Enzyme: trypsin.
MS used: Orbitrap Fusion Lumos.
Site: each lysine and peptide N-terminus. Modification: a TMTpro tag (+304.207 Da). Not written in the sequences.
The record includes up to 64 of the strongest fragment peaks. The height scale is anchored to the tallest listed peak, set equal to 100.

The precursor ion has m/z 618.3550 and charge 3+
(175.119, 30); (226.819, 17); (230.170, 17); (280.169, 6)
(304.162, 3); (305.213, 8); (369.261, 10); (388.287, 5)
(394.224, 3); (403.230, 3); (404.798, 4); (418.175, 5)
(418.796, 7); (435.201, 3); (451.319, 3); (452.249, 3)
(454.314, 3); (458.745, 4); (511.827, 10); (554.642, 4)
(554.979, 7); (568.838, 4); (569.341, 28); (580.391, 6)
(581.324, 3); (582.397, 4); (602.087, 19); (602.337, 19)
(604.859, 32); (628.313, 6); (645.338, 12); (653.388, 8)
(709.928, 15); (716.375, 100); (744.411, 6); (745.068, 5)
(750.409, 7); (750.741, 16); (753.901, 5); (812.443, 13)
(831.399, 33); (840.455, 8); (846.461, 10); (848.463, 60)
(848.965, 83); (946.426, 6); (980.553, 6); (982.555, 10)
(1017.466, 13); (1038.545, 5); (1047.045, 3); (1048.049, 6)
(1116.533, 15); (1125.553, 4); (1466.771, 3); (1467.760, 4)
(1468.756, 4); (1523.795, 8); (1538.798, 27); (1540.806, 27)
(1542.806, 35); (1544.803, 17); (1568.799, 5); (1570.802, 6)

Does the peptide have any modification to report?
No modifications to list.

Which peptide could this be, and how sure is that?
KVADDAPLMER - 99%

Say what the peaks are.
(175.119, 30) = y1; (226.819, 17) = n/a; (230.170, 17) = n/a; (280.169, 6) = n/a
(304.162, 3) = y2; (305.213, 8) = cleaved tag; (369.261, 10) = b1++; (388.287, 5) = n/a
(394.224, 3) = n/a; (403.230, 3) = n/a; (404.798, 4) = n/a; (418.175, 5) = y3-NH3
(418.796, 7) = b2++; (435.201, 3) = y3; (451.319, 3) = n/a; (452.249, 3) = n/a
(454.314, 3) = b3++; (458.745, 4) = n/a; (511.827, 10) = b4++; (554.642, 4) = n/a
(554.979, 7) = n/a; (568.838, 4) = n/a; (569.341, 28) = b5++; (580.391, 6) = n/a
(581.324, 3) = n/a; (582.397, 4) = n/a; (602.087, 19) = n/a; (602.337, 19) = n/a
(604.859, 32) = b6++; (628.313, 6) = y5-NH3; (645.338, 12) = y5; (653.388, 8) = b7++
(709.928, 15) = b8++; (716.375, 100) = y6; (744.411, 6) = n/a; (745.068, 5) = n/a
(750.409, 7) = n/a; (750.741, 16) = n/a; (753.901, 5) = n/a; (812.443, 13) = n/a
(831.399, 33) = y7; (840.455, 8) = n/a; (846.461, 10) = n/a; (848.463, 60) = n/a
(848.965, 83) = n/a; (946.426, 6) = y8; (980.553, 6) = n/a; (982.555, 10) = n/a
(1017.466, 13) = y9; (1038.545, 5) = n/a; (1047.045, 3) = n/a; (1048.049, 6) = n/a
(1116.533, 15) = y10; (1125.553, 4) = n/a; (1466.771, 3) = n/a; (1467.760, 4) = n/a
(1468.756, 4) = n/a; (1523.795, 8) = n/a; (1538.798, 27) = n/a; (1540.806, 27) = n/a
(1542.806, 35) = n/a; (1544.803, 17) = n/a; (1568.799, 5) = n/a; (1570.802, 6) = n/a